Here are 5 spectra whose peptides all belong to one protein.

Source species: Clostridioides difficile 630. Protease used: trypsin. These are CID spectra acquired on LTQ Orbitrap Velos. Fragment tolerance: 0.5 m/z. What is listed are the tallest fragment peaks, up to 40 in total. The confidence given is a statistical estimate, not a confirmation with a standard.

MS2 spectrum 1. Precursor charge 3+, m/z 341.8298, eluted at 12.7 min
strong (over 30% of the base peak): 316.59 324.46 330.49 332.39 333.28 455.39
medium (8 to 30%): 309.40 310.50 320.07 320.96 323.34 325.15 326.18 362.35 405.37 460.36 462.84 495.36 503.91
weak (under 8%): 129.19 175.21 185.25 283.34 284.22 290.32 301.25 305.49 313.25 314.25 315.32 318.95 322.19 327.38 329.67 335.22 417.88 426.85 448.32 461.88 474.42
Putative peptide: NGEFKDGEK
ID confidence: secure
Alternatives: none close
Matched peaks: 129.19 y1-H2O; 284.22 b3-NH3; 301.25 b3; 362.35 y6 2+; 426.85 y7 2+; 455.39 y8 2+

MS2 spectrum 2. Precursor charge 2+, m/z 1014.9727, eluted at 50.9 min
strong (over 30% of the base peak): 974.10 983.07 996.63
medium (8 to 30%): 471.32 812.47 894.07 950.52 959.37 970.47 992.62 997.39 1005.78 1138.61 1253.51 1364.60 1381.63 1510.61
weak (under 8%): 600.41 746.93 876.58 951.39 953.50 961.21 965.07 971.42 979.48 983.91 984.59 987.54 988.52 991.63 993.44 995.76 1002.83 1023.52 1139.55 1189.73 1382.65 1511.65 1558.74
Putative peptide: ELYIEQDDFM[+15.9949]EEPVKK
ID confidence: secure
Alternatives: none close
Matched peaks: 471.32 y4; 600.41 y5; 746.93 y12-H2O 2+; 812.47 y13 2+; 876.58 y7; 894.07 y14 2+; 950.52 y15 2+; 1005.78 precursor-H2O 2+; 1023.52 y8; 1138.61 y9; 1139.55 y9 13C; 1253.51 y10; 1364.60 y11-NH3; 1381.63 y11; 1382.65 y11 13C; 1510.61 y12; 1511.65 y12 13C; 1558.74 b12

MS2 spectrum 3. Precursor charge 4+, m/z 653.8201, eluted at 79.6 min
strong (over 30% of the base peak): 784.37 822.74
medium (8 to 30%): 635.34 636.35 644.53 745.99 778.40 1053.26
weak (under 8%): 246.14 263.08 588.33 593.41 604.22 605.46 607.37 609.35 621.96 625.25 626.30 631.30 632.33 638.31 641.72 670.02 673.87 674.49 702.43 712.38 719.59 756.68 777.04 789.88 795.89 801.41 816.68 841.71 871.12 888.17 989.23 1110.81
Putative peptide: FDDTNPLKEDVEYVESIKEDVK
ID confidence: secure
Alternatives: none close
Matched peaks: 246.14 y2; 263.08 b2; 588.33 b10 2+; 593.41 b5; 605.46 y10 2+; 670.02 y11 2+; 719.59 y12 2+; 745.99 y19 3+; 777.04 y13 2+; 778.40 y20-H2O 3+ or y20-NH3 3+; 801.41 y7-NH3; 822.74 y21 3+ or b21 3+; 1053.26 b18-H2O 2+

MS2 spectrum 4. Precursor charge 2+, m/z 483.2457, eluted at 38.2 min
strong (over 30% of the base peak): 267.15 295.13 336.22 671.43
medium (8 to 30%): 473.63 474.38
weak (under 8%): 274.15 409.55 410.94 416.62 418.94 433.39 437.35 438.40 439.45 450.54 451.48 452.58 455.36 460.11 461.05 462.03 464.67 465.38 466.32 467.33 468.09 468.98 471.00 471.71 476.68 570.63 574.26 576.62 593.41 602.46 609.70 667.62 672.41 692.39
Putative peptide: FFPGNEVR
ID confidence: probable
Alternatives: none close
Matched peaks: 267.15 a2; 295.13 b2; 336.22 y6 2+; 474.38 precursor-H2O 2+; 574.26 y5; 671.43 y6; 672.41 y6 13C

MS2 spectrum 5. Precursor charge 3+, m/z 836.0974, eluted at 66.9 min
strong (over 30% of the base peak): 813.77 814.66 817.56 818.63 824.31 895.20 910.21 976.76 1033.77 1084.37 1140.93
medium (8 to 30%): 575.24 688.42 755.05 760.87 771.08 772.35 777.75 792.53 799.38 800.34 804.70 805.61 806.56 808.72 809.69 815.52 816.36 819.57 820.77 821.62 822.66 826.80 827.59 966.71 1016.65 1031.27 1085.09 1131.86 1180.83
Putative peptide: LIITNYPEDKIEM[+15.9949]LEIENNAK
ID confidence: secure
Alternatives: none close
Matched peaks: 575.24 y5; 688.42 y6; 760.87 y19 3+; 799.38 y7-H2O; 800.34 y7-NH3; 817.56 y7; 895.20 y15 2+; 910.21 b15 2+; 966.71 b16 2+; 976.76 y16 2+; 1031.27 b17 2+; 1033.77 y17 2+; 1084.37 y18 2+; 1140.93 y19 2+; 1180.83 b20 2+

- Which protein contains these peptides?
  Glutamine--tRNA ligase (glnS, Q188C8).

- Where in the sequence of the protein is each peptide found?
  FDDTNPLKEDVEYVESIKEDVK (65-86), NGEFKDGEK (161-169), LIITNYPEDKIEMLEIENNAK (350-370), ELYIEQDDFMEEPVKK (384-399), FFPGNEVR (403-410).

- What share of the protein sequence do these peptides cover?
  76 of the 554 residues, or 14%.